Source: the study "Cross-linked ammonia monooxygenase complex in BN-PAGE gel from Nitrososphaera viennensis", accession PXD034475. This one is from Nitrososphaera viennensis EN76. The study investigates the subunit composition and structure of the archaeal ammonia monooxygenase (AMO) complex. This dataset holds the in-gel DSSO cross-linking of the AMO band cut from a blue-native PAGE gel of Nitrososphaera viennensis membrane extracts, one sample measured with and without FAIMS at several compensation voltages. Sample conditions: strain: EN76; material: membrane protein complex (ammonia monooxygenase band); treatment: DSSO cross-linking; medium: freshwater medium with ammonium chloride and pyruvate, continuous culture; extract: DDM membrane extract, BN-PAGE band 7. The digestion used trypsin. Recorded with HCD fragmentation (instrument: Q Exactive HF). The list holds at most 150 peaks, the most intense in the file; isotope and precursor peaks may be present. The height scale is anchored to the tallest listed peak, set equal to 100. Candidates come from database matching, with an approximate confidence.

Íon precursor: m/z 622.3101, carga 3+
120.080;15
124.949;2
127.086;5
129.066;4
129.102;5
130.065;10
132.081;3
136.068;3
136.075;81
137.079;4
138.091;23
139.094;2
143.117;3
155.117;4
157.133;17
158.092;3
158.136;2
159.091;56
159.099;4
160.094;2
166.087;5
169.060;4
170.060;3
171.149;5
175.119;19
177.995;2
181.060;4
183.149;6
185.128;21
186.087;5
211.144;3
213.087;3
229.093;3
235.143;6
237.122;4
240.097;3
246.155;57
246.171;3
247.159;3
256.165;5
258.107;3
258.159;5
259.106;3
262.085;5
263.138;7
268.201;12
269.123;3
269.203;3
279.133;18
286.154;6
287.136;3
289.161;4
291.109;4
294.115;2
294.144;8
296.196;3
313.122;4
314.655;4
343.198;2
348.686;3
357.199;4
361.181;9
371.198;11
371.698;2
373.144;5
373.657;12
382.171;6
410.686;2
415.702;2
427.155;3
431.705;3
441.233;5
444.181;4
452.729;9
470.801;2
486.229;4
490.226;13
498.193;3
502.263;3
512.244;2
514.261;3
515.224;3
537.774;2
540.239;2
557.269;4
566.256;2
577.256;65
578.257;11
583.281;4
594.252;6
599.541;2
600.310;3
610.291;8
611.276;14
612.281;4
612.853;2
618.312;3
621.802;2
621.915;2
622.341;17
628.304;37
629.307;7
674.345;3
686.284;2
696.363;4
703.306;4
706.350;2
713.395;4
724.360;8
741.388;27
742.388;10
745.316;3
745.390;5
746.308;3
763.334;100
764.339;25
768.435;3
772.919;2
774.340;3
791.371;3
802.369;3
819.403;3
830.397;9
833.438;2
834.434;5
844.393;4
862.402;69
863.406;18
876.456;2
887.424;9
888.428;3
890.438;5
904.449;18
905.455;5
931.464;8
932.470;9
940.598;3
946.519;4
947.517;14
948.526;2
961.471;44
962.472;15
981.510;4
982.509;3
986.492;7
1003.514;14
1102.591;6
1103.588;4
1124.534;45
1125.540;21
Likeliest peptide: IAASGNNIYVVWSEDAR
Confidence: confident
Intensity explained: 69%; Bonds covered: 14 of 16; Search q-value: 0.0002; Protein: Exo-alpha-sialidase (NVIE_022460, A0A060HTT7); Location: 208-224; Observed mass: 1863.908 Da; Order taken from the database: I1-A2, G5-N6
Peak identities: imm Y 136.075, imm Y iso1 137.079, a2+ 157.133, y1-NH3+ 158.092, a2+ iso1 158.136, imm W 159.091, imm W iso1 160.094, y1+ 175.119, b2+ 185.128, internal-NN 229.093, internal-YV-CO 235.143, y2+ 246.155, y2+ iso1 247.159, b3+ 256.165, internal-VW-CO 258.159, internal-YV 263.138, internal-VW 286.154, internal-AASG 287.136, b4+ 343.198, y3+ 361.181, internal-SGNN 373.144, y6-NH3++ 373.657, y6++ 382.171, y7++ 431.705, y4+ 490.226, b6+ 514.261, y5+ 577.256, y5+ iso1 578.257, a7+ 600.310, b7-H2O+ 610.291, b7-NH3+ 611.276, b7-NH3+ iso1 612.281, b7+ 628.304, b7+ iso1 629.307, a8+ 713.395, b8-NH3+ 724.360, b8+ 741.388, b8+ iso1 742.388, y6-NH3+ 746.308, y6+ 763.334, y6+ iso1 764.339, y7-H2O+ 844.393, y7+ 862.402, y7+ iso1 863.406, a9+ 876.456, b9-NH3+ 887.424, b9-NH3+ iso1 888.428, b9+ 904.449, b9+ iso1 905.455, y8+ 961.471, y8+ iso1 962.472, b10-NH3+ 986.492, b10+ 1003.514, b11+ 1102.591, b11+ iso1 1103.588, y9+ 1124.534, y9+ iso1 1125.540